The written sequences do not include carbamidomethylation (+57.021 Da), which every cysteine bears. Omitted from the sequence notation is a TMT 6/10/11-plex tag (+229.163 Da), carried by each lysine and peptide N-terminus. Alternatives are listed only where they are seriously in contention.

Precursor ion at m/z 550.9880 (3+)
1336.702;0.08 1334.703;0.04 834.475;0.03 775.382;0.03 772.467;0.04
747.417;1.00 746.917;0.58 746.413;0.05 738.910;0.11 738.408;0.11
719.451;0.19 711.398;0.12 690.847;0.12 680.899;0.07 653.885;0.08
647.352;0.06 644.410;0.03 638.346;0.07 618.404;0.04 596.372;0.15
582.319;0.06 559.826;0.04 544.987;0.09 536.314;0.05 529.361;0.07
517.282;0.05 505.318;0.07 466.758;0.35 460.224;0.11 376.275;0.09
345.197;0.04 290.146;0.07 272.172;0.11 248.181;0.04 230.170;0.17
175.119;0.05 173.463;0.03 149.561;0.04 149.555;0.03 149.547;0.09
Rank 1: DDKDTIEK
Assignment confidence: 0.99
Theoretical neutral mass: 1649.9445 Da
Intensity explained: 33%
Cleavages seen: 7 of 7
Precursor neutral mass: 1649.942 Da
Labelled peaks:
tag ion 230.170
b1 345.197
y1 376.275
b2 460.224
b4^2+ 466.758
y2 505.318
b5^2+ 517.282
precursor-H2O^3+ 544.987
y6^2+ 596.372
y3 618.404
b7^2+ 638.346
y7^2+ 653.885
y4 719.451
y5 834.475

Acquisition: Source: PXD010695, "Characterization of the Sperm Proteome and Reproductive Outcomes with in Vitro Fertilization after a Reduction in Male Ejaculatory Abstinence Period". The analysed material came from Homo sapiens. Protein cleavage by trypsin. The mass spectrometer used was Orbitrap Fusion, with HCD as the fragmentation method.